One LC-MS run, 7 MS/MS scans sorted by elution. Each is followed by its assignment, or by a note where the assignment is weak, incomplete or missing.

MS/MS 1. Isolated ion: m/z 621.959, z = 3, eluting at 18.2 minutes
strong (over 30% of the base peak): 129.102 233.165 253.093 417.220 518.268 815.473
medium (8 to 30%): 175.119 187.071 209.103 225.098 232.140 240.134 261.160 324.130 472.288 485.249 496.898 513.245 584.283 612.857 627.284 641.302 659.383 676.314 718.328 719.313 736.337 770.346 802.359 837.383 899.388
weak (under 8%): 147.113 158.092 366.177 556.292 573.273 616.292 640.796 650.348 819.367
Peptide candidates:
- FLDHAGEEKTW(diox)TGQGR (very likely)
Annotated peaks: y1-NH3 (158.092) | y1 (175.119) | GE internal (187.071) | HA internal (209.103) | DH-CO internal (225.098) | y2 (232.140) | a2 (233.165) | DH internal (253.093) | b2 (261.160) | DHA internal (324.130) | LDH internal (366.177) | y4 (417.220) | a4 (485.249) | y13 3+ (496.898) | b4 (513.245) | y5 (518.268) | b5 (584.283) | y11 2+ (640.796) | b6 (641.302) | y12 2+ (676.314) | y6-H2O (718.328) | y6-NH3 (719.313) | y6 (736.337) | b7 (770.346) | y14 2+ (802.359) | y7-H2O (819.367) | y7 (837.383) | b8 (899.388)

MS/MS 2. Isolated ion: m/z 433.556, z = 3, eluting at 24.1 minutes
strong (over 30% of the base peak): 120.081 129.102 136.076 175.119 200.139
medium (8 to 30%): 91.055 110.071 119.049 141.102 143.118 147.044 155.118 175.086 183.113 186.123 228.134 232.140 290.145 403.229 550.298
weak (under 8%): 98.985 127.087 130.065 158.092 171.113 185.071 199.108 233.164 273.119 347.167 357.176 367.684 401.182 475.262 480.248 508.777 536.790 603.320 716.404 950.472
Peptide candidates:
- YGKPTW(ox)FIDR (likely)
Annotated peaks: imm(F) (120.081) | imm(Y) (136.076) | y1-NH3 (158.092) | PT-CO internal (171.113) | y1 (175.119) | GK internal (186.123) | PT internal (199.108) | y2-NH3 (273.119) | y2 (290.145) | y5-H2O 2+ (367.684) | PTW(ox) internal (401.182) | y3 (403.229) | y4 (550.298) | y7 (950.472)

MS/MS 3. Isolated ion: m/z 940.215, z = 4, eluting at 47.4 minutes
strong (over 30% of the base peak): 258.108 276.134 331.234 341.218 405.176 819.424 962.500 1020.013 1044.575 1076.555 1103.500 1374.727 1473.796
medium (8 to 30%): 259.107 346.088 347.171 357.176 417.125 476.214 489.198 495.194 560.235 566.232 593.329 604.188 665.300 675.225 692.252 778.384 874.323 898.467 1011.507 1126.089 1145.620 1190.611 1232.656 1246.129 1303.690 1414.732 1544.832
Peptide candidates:
- VLQFDDDAQAFQEVLN(deam)GNAHAVAASTPKPEFDAIK (near certain)
Annotated peaks: QE internal (258.108) | QF internal (276.134) | y3 (331.234) | b3 (341.218) | DDD internal (346.088) | QAF internal (347.171) | QEV internal (357.176) | FQE internal (405.176) | DDDA internal (417.125) | AFQE internal (476.214) | PEFD internal (489.198) | PEFDA internal (560.235) | y5 (593.329) | y7 (819.424) | y19 2+ (962.500) | y20-NH3 2+ (1011.507) | y20 2+ (1020.013) | y9 (1044.575) | y21 2+ (1076.555) | b10 (1103.500) | y22 2+ (1126.089) | y10 (1145.620) | y23 2+ (1190.611) | y11 (1232.656) | y24-NH3 2+ (1246.129) | y12 (1303.690) | y13 (1374.727) | y14 (1473.796) | y15 (1544.832)

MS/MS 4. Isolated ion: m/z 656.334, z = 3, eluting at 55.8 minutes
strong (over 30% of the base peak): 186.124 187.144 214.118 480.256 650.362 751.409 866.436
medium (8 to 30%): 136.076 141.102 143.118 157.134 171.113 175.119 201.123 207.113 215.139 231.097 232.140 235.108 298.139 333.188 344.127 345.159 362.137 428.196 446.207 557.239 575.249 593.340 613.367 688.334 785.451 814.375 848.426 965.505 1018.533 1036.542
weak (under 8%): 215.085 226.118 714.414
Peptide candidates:
- (cam)-GVMTELGSVAVDTGIFTGR (likely)
Annotated peaks: LG-CO internal (143.118) | LG internal (171.113) | y1 (175.119) | a2 (186.124) | b2 (214.118) | TE internal (231.097) | y2 (232.140) | y3 (333.188) | MTE-H2O internal (344.127) | b3 (345.159) | MTE internal (362.137) | b4-H2O (428.196) | b4 (446.207) | y4 (480.256) | b5-H2O (557.239) | b5 (575.249) | y5 (593.340) | y6 (650.362) | b6 (688.334) | y7 (751.409) | b8-H2O (814.375) | y8-H2O (848.426) | y8 (866.436) | y9 (965.505) | y10-H2O (1018.533) | y10 (1036.542)

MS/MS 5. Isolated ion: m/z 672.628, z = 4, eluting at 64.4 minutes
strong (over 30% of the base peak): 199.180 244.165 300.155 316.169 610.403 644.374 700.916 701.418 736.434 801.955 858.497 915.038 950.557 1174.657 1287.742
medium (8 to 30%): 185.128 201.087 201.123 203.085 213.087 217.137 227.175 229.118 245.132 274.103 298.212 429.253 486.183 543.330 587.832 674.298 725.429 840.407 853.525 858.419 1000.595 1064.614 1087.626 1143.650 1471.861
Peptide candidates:
- VAETSADLALIMALLSSFKDRPLPK via the M+1 peak (near certain)
Annotated peaks: LA internal (185.128) | LI-CO internal (199.180) | AE internal (201.087) | LS internal (201.123) | MA internal (203.085) | IM-CO internal (217.137) | LI internal (227.175) | DL internal (229.118) | y2 (244.165) | IM internal (245.132) | SAD internal (274.103) | LAL internal (298.212) | b3 (300.155) | IMA internal (316.169) | ALIM internal (429.253) | y10 2+ (587.832) | y5 (610.403) | y11 2+ (644.374) | b7 (674.298) | y12 2+ (700.916) | y12 2+ iso1 (701.418) | y6 (725.429) | y13 2+ (736.434) | y14 2+ (801.955) | b9-H2O (840.407) | y7 (853.525) | b9 (858.419) | y15 2+ (858.497) | y16 2+ (915.038) | y17 2+ (950.557) | y8 (1000.595) | y19 2+ (1064.614) | y9 (1087.626) | y21 2+ (1143.650) | y10 (1174.657) | y11 (1287.742) | y13 (1471.861)

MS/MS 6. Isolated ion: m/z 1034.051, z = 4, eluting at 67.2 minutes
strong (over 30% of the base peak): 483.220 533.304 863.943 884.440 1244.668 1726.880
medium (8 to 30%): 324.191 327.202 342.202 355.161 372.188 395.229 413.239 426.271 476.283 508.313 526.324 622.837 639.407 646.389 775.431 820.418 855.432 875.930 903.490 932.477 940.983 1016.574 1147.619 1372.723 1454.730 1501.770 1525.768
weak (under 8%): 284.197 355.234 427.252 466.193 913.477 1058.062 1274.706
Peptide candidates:
- ELVALLEDGKQEEANQLVAALAVPQEQPMLQEIGSLTR via the M+2 peak (near certain)
Annotated peaks: LVA internal (284.197) | b3-H2O (324.191) | AALA internal (327.202) | b3 (342.202) | PQE internal (355.161) | LVAA internal (355.234) | b4-H2O (395.229) | b4 (413.239) | ALLE internal (427.252) | y4 (476.283) | PQEQ internal (483.220) | b5-H2O (508.313) | b5 (526.324) | y5 (533.304) | y11 2+ (622.837) | b6 (639.407) | y6 (646.389) | y7 (775.431) | b15 2+ (820.418) | y15-NH3 2+ (855.432) | y15 2+ (863.943) | b16-NH3 2+ (875.930) | b16 2+ (884.440) | y8 (903.490) | y16 2+ (913.477) | b17-NH3 2+ (932.477) | b17 2+ (940.983) | y9 (1016.574) | y10 (1147.619) | y11 (1244.668) | y12 (1372.723) | b13 (1454.730) | y13 (1501.770) | b14 (1525.768) | y15 (1726.880)

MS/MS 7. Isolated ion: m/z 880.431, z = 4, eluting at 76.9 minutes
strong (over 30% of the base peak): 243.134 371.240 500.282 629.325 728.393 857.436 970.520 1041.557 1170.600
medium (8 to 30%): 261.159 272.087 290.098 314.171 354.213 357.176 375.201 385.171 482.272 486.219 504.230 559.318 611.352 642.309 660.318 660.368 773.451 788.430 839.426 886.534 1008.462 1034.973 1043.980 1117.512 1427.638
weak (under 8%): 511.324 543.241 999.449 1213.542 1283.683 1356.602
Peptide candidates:
- SDSLTGVDVNNDGIRDDIEAFIEALEVEEPVR via the M+2 peak (very likely)
Annotated peaks: IE internal (243.134) | FI internal (261.159) | b3-H2O (272.087) | b3 (290.098) | VDV internal (314.171) | y3-NH3 (354.213) | y3 (371.240) | b4-H2O (385.171) | y4-H2O (482.272) | b5-H2O (486.219) | y4 (500.282) | b5 (504.230) | b6-H2O (543.241) | y5 (629.325) | b7-H2O (642.309) | b7 (660.318) | y6 (728.393) | y7-H2O (839.426) | y7 (857.436) | y8 (970.520) | b19-H2O 2+ (999.449) | b19 2+ (1008.462) | b20-H2O 2+ (1034.973) | y9 (1041.557) | b20 2+ (1043.980) | b21 2+ (1117.512) | y10 (1170.600) | y11 (1283.683)

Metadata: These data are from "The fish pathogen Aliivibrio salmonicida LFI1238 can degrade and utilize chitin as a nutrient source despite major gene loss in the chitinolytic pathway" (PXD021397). The sample comes from Aliivibrio salmonicida LFI1238. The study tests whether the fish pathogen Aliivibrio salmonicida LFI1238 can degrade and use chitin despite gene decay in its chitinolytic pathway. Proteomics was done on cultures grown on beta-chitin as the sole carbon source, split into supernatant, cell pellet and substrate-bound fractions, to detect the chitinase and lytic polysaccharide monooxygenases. Sample conditions: strain: LFI1238; medium: minimal medium with 1% beta-chitin as sole carbon source; time: mid-exponential phase. Protein digestion was performed with trypsin. How were the spectra acquired? On Q Exactive, using HCD.